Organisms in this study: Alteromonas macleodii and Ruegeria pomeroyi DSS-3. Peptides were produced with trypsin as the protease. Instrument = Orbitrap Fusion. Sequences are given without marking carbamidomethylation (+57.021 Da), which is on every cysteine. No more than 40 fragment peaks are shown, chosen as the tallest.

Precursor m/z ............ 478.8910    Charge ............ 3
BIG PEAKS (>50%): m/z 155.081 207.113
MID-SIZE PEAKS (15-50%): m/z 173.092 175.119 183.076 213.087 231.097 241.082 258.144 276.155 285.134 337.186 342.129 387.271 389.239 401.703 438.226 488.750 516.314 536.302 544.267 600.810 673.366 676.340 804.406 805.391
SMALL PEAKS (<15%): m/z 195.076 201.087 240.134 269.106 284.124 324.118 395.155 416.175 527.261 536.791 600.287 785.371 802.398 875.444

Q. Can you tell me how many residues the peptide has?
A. Peptide length = 12 residues.

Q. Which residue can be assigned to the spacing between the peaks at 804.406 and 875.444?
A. Gap of 71.038 observed, consistent with residue mass 71.037 for alanine (A).

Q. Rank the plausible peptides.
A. EAEETAMHFLEK [99%]

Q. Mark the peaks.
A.
276.155,y2
389.239,y3
536.302,y4
673.366,y5
337.186,y5^2
804.406,y6
875.444,y7
438.226,y7^2
488.750,y8^2
201.087,b2
258.144,y2-H2O
544.267,y9-H2O^2
183.076,b2-H2O
173.092,a2
416.175,internal MHF
527.261,internal HFLE

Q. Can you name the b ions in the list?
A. b2.

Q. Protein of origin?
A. Glutamate/glutamine/aspartate/asparagine ABC transporter, ATP-binding protein (SPO0522, Q5LW21, Ruegeria pomeroyi), residues 133 to 144.

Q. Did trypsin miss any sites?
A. No missed cleavages.

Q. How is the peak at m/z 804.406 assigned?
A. The annotation at m/z 804.406 is y6, which stands for the last 6 residues (MHFLEK), charge 1+.